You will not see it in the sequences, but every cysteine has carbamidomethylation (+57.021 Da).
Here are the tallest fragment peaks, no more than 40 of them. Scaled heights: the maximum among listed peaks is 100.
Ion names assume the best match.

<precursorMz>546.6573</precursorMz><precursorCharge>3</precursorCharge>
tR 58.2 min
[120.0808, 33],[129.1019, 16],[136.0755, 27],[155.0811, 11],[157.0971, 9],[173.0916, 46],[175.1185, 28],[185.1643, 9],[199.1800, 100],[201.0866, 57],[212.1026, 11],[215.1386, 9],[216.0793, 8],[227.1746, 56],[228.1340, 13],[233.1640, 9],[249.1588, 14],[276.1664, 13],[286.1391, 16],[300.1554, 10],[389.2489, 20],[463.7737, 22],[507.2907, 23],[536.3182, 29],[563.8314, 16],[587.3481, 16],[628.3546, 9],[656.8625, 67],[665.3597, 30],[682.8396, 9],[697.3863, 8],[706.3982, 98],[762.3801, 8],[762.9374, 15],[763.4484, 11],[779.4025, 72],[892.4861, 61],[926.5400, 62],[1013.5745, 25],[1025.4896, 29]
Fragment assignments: a2 at 199.1800; y13++ at 706.3982; y12++ at 656.8625; y8 at 926.5400; b2 at 227.1746; y1 at 175.1185; y9 at 1013.5745; y9++ at 507.2907; y8++ at 463.7737; y5 at 587.3481; y10++ at 563.8314; int VGE at 286.1391; int VG-CO at 129.1019; y14++ at 762.9374; int PN at 212.1026; int GEL at 300.1554; y11++ at 628.3546; int VG at 157.0971; y13-H2O++ at 697.3863
Best hit: LLVGELSPNKGELIR - very strong, 99%
Modifications: none | Chemical formula: C73H128N20O22 | Theoretical neutral mass: 1636.9512 Da | Precursor error: -0.7 ppm | Matched intensity: 54% | Source protein: ATP-binding cassette sub-family F member 1 (A0A7M7PZ73) | Position in protein: 445-459 | Organism: Nasonia vitripennis | Stretches of unproven order: P8-K10, G11-I14
Looks chimeric with: AELNEFLTR (2+), giving b2 at 201.0866; y2 at 276.1664; y3 at 389.2489; y4 at 536.3182; y5 at 665.3597; y6 at 779.4025; y7 at 892.4861

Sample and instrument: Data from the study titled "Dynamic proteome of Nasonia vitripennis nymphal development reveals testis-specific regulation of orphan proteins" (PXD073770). Species: Nasonia vitripennis. The proteins had been digested by trypsin. MS/MS acquired on Q Exactive HF.